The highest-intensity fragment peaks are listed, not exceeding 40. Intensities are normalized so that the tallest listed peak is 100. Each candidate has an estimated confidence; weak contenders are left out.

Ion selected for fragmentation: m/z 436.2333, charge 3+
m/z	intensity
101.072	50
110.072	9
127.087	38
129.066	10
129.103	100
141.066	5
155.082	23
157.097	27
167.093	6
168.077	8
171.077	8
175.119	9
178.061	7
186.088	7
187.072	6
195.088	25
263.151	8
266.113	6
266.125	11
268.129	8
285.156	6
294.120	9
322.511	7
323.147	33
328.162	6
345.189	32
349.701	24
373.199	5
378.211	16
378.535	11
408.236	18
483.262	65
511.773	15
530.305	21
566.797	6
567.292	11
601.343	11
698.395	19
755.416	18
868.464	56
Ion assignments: y_1 +R at 175.12, y_3 +P[Oxidation]G at 345.19, y_5 +GK at 530.31, y_6 +A at 601.34, y_7 +P at 698.40, y_7++ at 349.70, y_8 +G at 755.42, y_8++ at 378.21, y_9 +P[Oxidation] at 868.46, y_10++ +P at 483.26, y_11++ +G at 511.77, b_2 +GV at 157.10, b_3 +Q at 285.16, b_13++ at 566.80, y_3-NH3 at 328.16, y_12-NH3++ at 567.29, b_3-NH3 at 268.13, a_2 at 129.10, int. GP-CO at 127.09, int. AG at 129.07, int. GP at 155.08, int. P[Oxidation]G at 171.08, int. QG at 186.09, immonium Q at 101.07
Call: GVQGPP[Oxidation]GPAGKP[Oxidation]GR
Estimated probability: 0.75
Other candidates: another sequence or form [0.25]

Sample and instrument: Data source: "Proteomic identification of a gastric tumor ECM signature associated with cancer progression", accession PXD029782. Taxonomy: Homo sapiens. The sample: material: normal distant gastric mucosa ECM (decellularized); clinical group: gastric adenocarcinoma patient. Cleaved with trypsin. Acquisition details: instrument Q Exactive, fragmentation HCD.